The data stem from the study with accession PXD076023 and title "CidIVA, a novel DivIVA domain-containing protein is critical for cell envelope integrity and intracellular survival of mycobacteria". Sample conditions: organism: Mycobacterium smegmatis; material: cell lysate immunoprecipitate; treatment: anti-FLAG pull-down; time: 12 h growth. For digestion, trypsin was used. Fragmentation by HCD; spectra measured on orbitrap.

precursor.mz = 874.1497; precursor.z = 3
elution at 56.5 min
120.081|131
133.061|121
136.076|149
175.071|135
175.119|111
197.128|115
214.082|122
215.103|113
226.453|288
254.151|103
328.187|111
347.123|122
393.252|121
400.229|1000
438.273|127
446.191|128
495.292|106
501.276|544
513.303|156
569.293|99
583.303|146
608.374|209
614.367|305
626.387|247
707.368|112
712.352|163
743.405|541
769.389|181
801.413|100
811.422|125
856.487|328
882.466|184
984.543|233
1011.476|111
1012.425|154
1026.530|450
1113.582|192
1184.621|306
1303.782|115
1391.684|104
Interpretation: VATLAGLPASVLDEVAEQLELTPGAR
Confidence: strong, 90%
Close rivals: none close
Modified residues: none
Elemental formula: C115H194N30O39
Backbone bonds with an ion: 11 of 25
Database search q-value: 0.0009
Measured neutral mass: 2619.427 Da
Interpreted peaks: 175.119 y1, 254.151 b3-H2O, 328.187 VLD internal, 400.229 y4, 438.273 b5-H2O, 495.292 b6-H2O, 501.276 y5, 513.303 b6, 608.374 b7-H2O, 614.367 y6, 626.387 b7, 743.405 y7, 856.487 y8, 984.543 y9, 1113.582 y10, 1184.621 y11